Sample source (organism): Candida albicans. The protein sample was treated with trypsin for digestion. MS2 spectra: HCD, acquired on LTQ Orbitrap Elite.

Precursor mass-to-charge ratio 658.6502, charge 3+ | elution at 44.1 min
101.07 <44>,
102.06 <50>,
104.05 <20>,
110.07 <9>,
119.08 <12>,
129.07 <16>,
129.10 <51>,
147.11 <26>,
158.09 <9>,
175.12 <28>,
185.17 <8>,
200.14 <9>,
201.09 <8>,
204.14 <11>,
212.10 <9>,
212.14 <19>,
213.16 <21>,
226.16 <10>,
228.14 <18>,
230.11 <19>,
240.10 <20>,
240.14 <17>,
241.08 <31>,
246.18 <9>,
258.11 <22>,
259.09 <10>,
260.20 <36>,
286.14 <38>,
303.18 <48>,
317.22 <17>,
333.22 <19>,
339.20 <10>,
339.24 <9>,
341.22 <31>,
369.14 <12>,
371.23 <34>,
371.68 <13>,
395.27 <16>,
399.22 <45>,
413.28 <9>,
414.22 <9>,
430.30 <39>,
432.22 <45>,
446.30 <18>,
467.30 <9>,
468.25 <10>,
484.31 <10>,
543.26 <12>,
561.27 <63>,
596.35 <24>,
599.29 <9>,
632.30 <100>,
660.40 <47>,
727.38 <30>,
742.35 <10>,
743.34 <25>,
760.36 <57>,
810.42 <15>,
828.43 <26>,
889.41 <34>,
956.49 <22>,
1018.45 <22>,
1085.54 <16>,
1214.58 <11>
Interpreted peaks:
175.12	y1 +R
303.18	y3 +GA
432.22	y4 +E
561.27	y5 +E
632.30	y6 +A
760.36	y7 +Q
889.41	y8 +E
1018.45	y9 +E
226.16	b2 +KP
339.24	b3 +L
467.30	b4 +Q
596.35	b5 +E
727.38	b6 +M
828.43	b7 +T
956.49	b8 +Q
1085.54	b9 +E
1214.58	b10 +E
158.09	y1-NH3
742.35	y7-H2O
743.34	y7-NH3
371.68	y7-H2O^2+
810.42	b7-H2O
129.07	internal GA
201.09	internal AE
212.10	internal TQ-H2O
230.11	internal TQ
240.10	internal QE-H2O
241.08	internal EE-H2O
258.11	internal QE
259.09	internal EE
339.20	internal PLQ
468.25	internal PLQE
599.29	internal PLQEM
101.07	Imm-Q
102.06	Imm-E
104.05	Imm-M
Suggested sequence: KPLQEMTQEEQAEEGAR
Estimated confidence: near certain
PTMs: none; Formula: C80H132N24O32S; Theoretical neutral mass: 1972.9160 Da; Precursor error: +6.5 ppm; Share of listed intensity explained: 60%; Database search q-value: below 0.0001; Protein: Mitochondrial import inner membrane translocase subunit TIM22 (TIM22, A0A1D8PI78); Protein's organism: Candida albicans